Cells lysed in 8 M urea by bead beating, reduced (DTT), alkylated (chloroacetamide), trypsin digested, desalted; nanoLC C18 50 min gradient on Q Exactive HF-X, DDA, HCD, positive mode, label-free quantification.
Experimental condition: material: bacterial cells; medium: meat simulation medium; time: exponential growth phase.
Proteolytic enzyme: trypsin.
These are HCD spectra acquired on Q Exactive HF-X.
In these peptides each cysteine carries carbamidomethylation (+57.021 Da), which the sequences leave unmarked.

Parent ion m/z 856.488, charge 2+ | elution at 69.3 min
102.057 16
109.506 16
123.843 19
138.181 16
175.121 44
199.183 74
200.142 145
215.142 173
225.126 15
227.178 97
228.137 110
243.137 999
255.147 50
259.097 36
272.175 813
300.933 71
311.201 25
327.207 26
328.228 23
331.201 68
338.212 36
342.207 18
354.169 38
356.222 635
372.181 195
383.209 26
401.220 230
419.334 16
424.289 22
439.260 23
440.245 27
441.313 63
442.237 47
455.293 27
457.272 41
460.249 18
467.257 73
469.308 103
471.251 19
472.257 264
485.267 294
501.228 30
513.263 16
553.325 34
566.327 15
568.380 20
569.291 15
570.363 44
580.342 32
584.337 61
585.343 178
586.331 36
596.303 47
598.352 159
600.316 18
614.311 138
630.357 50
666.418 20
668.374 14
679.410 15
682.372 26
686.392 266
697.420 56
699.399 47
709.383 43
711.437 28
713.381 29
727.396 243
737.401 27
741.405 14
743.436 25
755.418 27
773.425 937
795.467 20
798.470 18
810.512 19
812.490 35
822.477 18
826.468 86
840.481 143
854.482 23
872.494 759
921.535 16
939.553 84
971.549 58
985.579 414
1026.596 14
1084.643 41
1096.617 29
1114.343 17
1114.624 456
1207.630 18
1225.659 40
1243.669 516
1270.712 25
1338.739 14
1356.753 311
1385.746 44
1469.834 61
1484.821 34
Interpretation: LEILEELVSTIAEPR, probability 99%
Formula: C76H130N18O26 | Matched intensity: 82% | Bond coverage: 13 of 14 | From protein: Polyribonucleotide nucleotidyltransferase (pnp, A0AAW9JXG9) | Residues: 535-549 | Order taken from the database: L1-E2
Annotated peaks: 102.06 -> imm E; 175.12 -> y1; 199.18 -> internal-IL-CO; 215.14 -> a2; 225.13 -> b2-H2O; 227.18 -> internal-IL; 243.14 -> b2; 255.15 -> y2-NH3; 259.10 -> internal-EE; 272.18 -> y2; 328.23 -> a3; 338.21 -> b3-H2O; 342.21 -> internal-ELV; 354.17 -> internal-LEE-H2O; 356.22 -> b3; 372.18 -> internal-LEE; 383.21 -> y3-H2O; 401.22 -> y3; 441.31 -> a4; 469.31 -> b4; 471.25 -> internal-EELV; 472.26 -> y4; 485.27 -> internal-EILE; 580.34 -> b5-H2O; 585.34 -> y5; 598.35 -> b5; 668.37 -> y6-H2O; 686.39 -> y6; 699.40 -> a6; 709.38 -> b6-H2O; 727.40 -> b6; 755.42 -> y7-H2O; 773.43 -> y7; 812.49 -> a7; 822.48 -> b7-H2O; 840.48 -> b7; 854.48 -> y8-H2O; 872.49 -> y8; 921.54 -> b8-H2O; 939.55 -> b8; 985.58 -> y9; 1096.62 -> y10-H2O; 1114.62 -> y10; 1225.66 -> y11-H2O; 1243.67 -> y11; 1338.74 -> y12-H2O; 1356.75 -> y12; 1469.83 -> y13